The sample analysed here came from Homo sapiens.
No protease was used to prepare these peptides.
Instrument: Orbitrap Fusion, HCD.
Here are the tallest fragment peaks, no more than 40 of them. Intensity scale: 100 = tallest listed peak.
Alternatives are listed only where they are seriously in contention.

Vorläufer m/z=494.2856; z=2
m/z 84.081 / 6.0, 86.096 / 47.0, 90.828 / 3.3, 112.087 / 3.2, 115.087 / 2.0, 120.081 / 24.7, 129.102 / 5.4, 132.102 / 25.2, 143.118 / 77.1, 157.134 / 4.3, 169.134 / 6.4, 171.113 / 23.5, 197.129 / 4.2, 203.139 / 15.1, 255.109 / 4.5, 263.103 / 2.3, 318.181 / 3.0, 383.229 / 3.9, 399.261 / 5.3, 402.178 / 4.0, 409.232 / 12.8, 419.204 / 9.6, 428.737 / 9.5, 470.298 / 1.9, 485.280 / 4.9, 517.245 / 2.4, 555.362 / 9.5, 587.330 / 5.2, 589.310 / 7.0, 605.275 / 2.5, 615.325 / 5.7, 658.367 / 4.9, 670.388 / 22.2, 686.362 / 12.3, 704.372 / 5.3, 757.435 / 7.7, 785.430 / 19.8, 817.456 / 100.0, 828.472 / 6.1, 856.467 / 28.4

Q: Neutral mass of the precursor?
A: Multiplying (m/z − 1.00728) by 2 gives a neutral mass of 986.557 Da.

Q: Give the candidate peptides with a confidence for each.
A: GIFDRPVAI
Reliability: confident

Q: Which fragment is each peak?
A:
- 86.096: L/I immonium
- 112.087: R-17 immonium
- 120.081: F immonium
- 132.102: y1
- 143.118: a2
- 169.134: internal PV-28
- 171.113: b2
- 197.129: internal PV
- 203.139: y2
- 263.103: internal FD
- 318.181: b3
- 399.261: y4
- 409.232: y7^2
- 419.204: internal FDR
- 428.737: b8^2
- 485.280: precursor-18^2
- 555.362: y5
- 589.310: b5
- 658.367: a6
- 670.388: y6
- 686.362: b6
- 757.435: a7
- 785.430: b7
- 817.456: y7
- 828.472: a8
- 856.467: b8

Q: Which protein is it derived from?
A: Dihydrolipoyllysine-residue succinyltransferase component of 2-oxoglutarate dehydrogenase complex, mitochondrial (DLST, P36957), residues 398 to 406.

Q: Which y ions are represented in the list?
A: y1, y2, y4, y5, y6 and y7.

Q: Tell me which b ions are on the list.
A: b2, b3, b5, b6, b7 and b8.

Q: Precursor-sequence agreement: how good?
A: The computed m/z is 494.2847; the error is therefore +1.8 ppm.